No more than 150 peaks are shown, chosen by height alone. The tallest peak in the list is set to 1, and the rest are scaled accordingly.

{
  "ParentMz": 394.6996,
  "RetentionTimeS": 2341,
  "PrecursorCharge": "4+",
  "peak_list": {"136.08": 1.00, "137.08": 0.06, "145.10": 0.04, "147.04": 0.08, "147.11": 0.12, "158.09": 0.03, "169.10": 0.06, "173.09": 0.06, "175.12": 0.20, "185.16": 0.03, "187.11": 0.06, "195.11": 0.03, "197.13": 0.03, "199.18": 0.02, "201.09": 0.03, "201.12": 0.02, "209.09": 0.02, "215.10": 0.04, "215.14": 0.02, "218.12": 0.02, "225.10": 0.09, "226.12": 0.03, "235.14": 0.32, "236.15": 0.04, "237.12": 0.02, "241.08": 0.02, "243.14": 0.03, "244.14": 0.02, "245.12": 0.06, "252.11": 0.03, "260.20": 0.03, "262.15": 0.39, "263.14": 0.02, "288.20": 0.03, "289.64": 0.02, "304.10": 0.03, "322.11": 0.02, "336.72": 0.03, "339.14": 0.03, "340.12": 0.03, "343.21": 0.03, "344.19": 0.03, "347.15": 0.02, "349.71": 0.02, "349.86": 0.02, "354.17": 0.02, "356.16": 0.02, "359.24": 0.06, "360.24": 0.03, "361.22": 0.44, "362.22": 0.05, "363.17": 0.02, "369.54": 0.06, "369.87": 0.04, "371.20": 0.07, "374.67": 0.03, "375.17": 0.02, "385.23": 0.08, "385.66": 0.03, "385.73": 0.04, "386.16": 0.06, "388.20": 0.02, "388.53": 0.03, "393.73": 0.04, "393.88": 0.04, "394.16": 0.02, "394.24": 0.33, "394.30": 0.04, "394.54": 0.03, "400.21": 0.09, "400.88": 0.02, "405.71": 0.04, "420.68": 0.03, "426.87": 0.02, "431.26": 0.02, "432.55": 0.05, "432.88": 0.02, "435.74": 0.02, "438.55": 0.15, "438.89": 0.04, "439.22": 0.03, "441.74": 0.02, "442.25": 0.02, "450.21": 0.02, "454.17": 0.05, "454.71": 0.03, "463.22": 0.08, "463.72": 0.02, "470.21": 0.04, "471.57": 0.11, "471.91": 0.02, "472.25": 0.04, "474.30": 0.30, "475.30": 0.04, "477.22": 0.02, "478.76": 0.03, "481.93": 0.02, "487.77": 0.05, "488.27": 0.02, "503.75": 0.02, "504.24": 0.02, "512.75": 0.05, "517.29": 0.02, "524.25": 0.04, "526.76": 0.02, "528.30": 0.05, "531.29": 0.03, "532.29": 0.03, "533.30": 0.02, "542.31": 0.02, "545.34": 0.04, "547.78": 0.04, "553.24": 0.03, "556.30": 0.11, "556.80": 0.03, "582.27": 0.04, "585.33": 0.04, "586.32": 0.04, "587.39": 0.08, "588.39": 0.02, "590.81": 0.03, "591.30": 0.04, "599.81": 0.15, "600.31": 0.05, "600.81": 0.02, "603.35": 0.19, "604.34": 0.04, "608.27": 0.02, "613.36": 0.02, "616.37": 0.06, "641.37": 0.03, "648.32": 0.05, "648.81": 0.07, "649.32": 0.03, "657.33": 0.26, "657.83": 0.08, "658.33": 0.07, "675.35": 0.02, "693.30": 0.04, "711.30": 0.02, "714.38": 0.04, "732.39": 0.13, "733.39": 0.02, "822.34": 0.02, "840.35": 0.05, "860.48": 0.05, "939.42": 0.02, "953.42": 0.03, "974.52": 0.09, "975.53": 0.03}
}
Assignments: 175.12 [y1], 262.15 [y2], 361.22 [y3], 474.30 [y4], 603.35 [y5], 732.39 [y6], 860.48 [y7], 974.52 [y8], 487.77 [y8 2+], 556.30 [y9 2+], 371.20 [y9 3+], 599.81 [y10 2+], 400.21 [y10 3+], 657.33 [y11 2+], 438.55 [y11 3+], 471.57 [y12 3+], 263.14 [b2], 158.09 [y1-NH3], 244.14 [y2-H2O], 343.21 [y3-H2O], 344.19 [y3-NH3], 585.33 [y5-H2O], 586.32 [y5-NH3], 714.38 [y6-H2O], 478.76 [y8-H2O 2+], 547.78 [y9-NH3 2+], 590.81 [y10-H2O 2+], 591.30 [y10-NH3 2+], 648.32 [y11-H2O 2+], 648.81 [b11-H2O 2+], 235.14 [a2], 169.10 [internal-VS-H2O], 187.11 [internal-VS], 215.10 [internal-VD], 225.10 [internal-SH], 243.14 [internal-NK], 252.11 [internal-HN], 322.11 [internal-DSH-H2O], 339.14 [internal-SHN], 340.12 [internal-DSH], 454.17 [internal-DSHN], 136.08 [immonium Y], 137.08 [immonium Y 13C], 236.15 [a2 13C], 362.22 [y3 13C], 438.89 [y11 3+ 13C], 439.22 [y11 3+ 13C2], 471.91 [y12 3+ 13C], 475.30 [y4 13C], 488.27 [y8 2+ 13C], 556.80 [y9 2+ 13C], 600.31 [y10 2+ 13C], 600.81 [y10 2+ 13C2], 604.34 [y5 13C], 649.32 [b11-H2O 2+ 13C], 657.83 [y11 2+ 13C], 658.33 [y11 2+ 13C2], 733.39 [y6 13C], 975.53 [y8 13C]
Putative peptide: YVDSHNKEELVSR (confidence 0.99)
Modified residues: none; Formula: C67H106N20O24; Monoisotopic mass: 1574.7689 Da; Matched intensity: 64%; Protein match: Leucine--tRNA ligase (leuS, A0ABV2FTY5); Protein positions: 507-519; Organism: Enterocloster citroniae; Precursor neutral mass: 1574.769 Da; Order not shown by the fragments: none

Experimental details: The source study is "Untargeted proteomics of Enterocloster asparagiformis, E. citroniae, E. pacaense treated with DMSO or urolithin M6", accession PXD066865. Anaerobic cultures treated 4 h with 50 µM urolithin M6 or DMSO; cells pelleted, PBS-washed, sonicated in Tris/NaCl lysis buffer with protease inhibitors; soluble proteins analysed by untargeted LC-MS/MS on an Orbitrap Fusion. Sample conditions: material: cell lysate; treatment: vehicle (DMSO); time: 4 h. The peptides result from digestion with trypsin. Mass spectrometer: Orbitrap Fusion.